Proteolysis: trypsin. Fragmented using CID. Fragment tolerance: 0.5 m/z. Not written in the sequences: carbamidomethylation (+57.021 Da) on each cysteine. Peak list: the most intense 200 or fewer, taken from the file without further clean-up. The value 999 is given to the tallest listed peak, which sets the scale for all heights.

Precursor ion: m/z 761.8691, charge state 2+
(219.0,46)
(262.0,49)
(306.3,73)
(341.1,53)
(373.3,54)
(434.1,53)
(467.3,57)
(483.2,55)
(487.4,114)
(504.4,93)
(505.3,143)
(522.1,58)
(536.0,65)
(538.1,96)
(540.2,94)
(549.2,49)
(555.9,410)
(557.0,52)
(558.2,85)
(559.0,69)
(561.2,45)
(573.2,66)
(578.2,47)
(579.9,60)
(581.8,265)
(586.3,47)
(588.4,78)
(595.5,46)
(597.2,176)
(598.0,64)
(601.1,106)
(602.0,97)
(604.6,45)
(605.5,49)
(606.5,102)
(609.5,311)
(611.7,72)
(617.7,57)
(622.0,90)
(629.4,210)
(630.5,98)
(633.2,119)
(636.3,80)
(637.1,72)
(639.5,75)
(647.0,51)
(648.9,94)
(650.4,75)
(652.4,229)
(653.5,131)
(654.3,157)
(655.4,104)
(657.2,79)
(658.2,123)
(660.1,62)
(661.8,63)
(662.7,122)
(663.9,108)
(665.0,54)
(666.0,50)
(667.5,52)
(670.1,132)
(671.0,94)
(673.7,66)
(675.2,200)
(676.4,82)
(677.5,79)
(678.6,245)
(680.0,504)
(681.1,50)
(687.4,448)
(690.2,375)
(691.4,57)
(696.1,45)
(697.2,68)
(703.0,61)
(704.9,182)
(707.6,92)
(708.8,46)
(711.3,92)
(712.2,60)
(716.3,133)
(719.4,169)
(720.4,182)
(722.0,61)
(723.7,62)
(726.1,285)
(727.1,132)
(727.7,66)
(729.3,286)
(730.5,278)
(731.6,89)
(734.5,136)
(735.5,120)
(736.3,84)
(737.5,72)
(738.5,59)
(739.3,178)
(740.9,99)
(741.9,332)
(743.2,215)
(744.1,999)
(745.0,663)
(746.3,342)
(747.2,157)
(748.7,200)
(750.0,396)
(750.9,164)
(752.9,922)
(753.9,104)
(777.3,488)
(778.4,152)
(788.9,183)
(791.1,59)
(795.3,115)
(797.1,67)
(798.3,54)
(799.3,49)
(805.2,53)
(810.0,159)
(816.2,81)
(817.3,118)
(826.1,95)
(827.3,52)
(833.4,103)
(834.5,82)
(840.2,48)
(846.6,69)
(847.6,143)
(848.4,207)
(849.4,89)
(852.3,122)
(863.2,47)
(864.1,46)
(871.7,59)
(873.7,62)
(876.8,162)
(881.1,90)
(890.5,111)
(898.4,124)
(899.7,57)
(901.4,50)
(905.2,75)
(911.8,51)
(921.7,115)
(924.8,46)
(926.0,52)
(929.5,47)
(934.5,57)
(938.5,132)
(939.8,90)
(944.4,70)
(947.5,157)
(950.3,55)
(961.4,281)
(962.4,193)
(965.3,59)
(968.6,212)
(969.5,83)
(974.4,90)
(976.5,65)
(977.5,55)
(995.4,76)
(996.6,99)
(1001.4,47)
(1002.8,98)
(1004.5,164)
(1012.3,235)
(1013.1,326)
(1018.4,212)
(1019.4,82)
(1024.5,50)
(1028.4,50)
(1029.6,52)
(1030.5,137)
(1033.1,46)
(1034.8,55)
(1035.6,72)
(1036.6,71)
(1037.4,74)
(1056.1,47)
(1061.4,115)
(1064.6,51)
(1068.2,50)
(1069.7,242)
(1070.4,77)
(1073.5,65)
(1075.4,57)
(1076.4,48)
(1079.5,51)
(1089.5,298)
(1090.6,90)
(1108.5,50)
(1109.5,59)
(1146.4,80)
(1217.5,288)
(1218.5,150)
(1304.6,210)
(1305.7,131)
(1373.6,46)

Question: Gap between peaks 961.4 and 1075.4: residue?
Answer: The gap is 114.0, which matches asparagine (N), residue mass 114.0.

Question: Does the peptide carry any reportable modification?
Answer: No reportable modification.

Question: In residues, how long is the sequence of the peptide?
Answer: The peptide has 17 residues.

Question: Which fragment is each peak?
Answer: 219.0 -> y2 | 434.1 -> y5 | 505.3 -> y6 | 633.2 -> y8 | 657.2 -> b6-H2O | 658.2 -> b6-NH3 | 675.2 -> b6 | 690.2 -> y9 | 729.3 -> b7-NH3 | 746.3 -> b7 | 747.2 -> b7+i | 752.9 -> parent-H2O^2 | 777.3 -> y10 | 778.4 -> y10+i | 833.4 -> b8 | 848.4 -> y11 | 849.4 -> y11+i | 961.4 -> y12 | 962.4 -> y12+i | 1001.4 -> b11-NH3 | 1018.4 -> b11 | 1019.4 -> b11+i | 1075.4 -> y13 | 1076.4 -> y13+i | 1089.5 -> b12 | 1090.6 -> b12+i | 1146.4 -> b13 | 1217.5 -> b14 | 1218.5 -> b14+i | 1304.6 -> b15 | 1305.7 -> b15+i | 1373.6 -> b16-H2O

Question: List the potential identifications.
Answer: WFGGNLASGGAAGASSL, 0.99

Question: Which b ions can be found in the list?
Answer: b6, b7, b8, b11, b12, b13, b14 and b15.

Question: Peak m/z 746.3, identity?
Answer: The signal at m/z 746.3 is annotated b7: the first 7 residues (WFGGNLA), charge 1+.